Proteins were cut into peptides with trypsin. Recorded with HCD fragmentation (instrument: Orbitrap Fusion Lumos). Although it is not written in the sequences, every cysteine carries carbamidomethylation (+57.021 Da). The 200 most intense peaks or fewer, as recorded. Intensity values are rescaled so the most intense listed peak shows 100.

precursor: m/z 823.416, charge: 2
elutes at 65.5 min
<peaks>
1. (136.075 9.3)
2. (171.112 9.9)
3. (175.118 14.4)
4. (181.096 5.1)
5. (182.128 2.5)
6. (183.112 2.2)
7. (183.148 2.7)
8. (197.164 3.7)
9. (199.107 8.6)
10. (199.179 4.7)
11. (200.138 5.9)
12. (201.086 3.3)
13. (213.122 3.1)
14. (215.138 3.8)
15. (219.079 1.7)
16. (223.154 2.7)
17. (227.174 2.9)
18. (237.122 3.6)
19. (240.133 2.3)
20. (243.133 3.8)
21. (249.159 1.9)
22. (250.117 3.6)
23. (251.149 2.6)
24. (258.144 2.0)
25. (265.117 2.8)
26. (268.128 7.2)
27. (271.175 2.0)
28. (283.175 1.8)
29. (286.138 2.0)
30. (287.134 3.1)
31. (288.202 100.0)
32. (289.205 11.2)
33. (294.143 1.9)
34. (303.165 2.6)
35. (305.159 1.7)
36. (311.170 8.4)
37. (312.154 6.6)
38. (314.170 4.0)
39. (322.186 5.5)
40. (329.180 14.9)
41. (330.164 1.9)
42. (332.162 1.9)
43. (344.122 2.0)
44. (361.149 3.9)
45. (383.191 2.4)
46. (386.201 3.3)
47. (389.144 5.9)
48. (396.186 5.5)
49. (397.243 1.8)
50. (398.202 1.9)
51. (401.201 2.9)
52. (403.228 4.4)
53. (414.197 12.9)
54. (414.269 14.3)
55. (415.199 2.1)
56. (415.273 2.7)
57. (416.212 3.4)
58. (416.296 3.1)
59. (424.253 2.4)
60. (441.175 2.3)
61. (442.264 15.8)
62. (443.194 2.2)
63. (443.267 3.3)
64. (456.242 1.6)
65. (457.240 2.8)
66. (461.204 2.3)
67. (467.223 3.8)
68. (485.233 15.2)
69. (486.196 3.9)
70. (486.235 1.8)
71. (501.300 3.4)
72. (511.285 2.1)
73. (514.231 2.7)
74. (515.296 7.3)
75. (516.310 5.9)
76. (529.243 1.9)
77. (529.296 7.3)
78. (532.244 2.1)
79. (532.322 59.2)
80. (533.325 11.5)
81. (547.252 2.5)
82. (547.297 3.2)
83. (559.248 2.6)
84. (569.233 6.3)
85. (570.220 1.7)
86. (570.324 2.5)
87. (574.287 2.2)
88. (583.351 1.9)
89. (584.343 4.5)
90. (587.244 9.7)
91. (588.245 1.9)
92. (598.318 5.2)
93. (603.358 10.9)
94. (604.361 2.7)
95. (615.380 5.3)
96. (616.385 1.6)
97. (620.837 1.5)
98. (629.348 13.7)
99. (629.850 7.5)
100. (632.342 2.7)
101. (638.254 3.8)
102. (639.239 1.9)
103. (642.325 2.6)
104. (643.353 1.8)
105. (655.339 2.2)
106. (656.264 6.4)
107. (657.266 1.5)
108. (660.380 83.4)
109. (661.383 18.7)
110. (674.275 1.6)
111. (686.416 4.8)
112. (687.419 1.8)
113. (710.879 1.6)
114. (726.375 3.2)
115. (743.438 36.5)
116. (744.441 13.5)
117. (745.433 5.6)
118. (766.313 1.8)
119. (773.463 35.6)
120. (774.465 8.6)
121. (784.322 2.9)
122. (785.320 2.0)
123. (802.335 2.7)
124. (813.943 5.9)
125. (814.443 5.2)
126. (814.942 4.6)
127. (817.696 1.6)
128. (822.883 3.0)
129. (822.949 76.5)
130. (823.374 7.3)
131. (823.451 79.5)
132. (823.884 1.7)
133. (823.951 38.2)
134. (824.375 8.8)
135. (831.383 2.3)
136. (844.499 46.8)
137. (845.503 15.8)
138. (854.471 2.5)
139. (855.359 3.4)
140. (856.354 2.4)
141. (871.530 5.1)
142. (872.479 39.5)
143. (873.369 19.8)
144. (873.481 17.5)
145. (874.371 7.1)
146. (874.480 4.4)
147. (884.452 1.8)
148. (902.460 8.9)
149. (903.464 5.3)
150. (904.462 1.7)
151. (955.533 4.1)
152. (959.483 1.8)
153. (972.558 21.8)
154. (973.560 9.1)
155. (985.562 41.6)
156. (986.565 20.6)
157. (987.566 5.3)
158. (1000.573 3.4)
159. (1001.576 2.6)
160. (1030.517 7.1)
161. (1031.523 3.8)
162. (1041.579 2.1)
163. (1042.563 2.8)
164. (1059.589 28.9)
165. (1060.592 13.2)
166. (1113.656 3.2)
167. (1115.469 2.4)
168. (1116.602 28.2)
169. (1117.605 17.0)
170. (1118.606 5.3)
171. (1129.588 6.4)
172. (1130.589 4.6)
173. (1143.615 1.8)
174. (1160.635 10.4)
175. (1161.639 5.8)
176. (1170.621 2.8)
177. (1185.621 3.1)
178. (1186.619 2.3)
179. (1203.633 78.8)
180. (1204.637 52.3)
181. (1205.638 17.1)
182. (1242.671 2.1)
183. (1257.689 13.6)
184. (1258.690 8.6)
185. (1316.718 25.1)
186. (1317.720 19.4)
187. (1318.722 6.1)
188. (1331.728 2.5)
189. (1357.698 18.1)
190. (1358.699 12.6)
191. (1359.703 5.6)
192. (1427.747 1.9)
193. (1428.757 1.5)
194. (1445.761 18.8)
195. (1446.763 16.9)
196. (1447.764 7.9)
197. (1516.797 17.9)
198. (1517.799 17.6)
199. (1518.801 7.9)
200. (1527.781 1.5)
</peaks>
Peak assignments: 175.12 y1 | 322.19 y2 | 532.32 y4 | 603.36 y5 | 660.38 y6 | 773.46 y7 | 844.50 y8 | 972.56 y9 | 1059.59 y10 | 1160.64 y11 | 1257.69 y12 | 629.35 y12++ | 710.88 y13++ | 389.14 b3 | 486.20 b4 | 587.24 b5 | 674.28 b6 | 802.34 b7 | 873.37 b8 | 305.16 y2-NH3 | 515.30 y4-NH3 | 643.35 y6-NH3 | 955.53 y9-NH3 | 1041.58 y10-H2O | 1042.56 y10-NH3 | 1143.62 y11-NH3 | 620.84 y12-NH3++ | 569.23 b5-H2O | 570.22 b5-NH3 | 656.26 b6-H2O | 784.32 b7-H2O | 855.36 b8-H2O | 361.15 a3 | 559.25 a5 | 268.13 int. PTS-H2O | 286.14 int. PTS | 287.13 int. SQA | 414.20 int. PTSQ | 485.23 int. PTSQA | 598.32 int. PTSQAI | 136.08 immonium Y | 415.20 int. PTSQ M+1 | 486.24 int. PTSQA M+1 | 533.33 y4 M+1 | 588.25 b5 M+1 | 604.36 y5 M+1 | 629.85 y12++ M+1 | 657.27 b6-H2O M+1 | 661.38 y6 M+1 | 774.47 y7 M+1 | 785.32 b7-H2O M+1 | 845.50 y8 M+1 | 874.37 b8 M+1 | 973.56 y9 M+1 | 1060.59 y10 M+1 | 1161.64 y11 M+1 | 1258.69 y12 M+1
Matches:
1) [-18.0106]-ENYPTSQAIGAPLFR, likely, 70%
2) other, unlikely, 30%